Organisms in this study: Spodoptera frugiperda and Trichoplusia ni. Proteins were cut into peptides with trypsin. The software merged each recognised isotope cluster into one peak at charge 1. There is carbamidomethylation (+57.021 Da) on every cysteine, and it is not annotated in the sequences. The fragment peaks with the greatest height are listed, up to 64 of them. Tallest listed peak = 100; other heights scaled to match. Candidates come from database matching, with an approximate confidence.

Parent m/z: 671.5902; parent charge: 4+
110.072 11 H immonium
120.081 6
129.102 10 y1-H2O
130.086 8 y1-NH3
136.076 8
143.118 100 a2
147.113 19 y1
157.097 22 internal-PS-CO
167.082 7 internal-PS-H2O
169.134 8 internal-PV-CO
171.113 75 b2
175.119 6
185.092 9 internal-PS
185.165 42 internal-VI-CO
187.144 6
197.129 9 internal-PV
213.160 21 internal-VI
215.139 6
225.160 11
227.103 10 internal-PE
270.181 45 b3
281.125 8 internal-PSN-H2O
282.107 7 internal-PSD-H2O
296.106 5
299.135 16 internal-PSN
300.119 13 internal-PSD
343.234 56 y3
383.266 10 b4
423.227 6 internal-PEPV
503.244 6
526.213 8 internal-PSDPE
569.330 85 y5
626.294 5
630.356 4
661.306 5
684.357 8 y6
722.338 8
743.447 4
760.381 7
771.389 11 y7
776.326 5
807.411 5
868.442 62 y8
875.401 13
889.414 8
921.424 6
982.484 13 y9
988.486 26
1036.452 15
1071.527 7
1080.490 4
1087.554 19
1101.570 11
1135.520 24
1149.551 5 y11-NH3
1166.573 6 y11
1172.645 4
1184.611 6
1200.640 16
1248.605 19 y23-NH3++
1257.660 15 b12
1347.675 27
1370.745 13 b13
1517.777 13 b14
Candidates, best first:
#1 AVVIVDSAHHLDLM(+15.99)PSNPSDPEPVK: 99%
Error: -0.2 ppm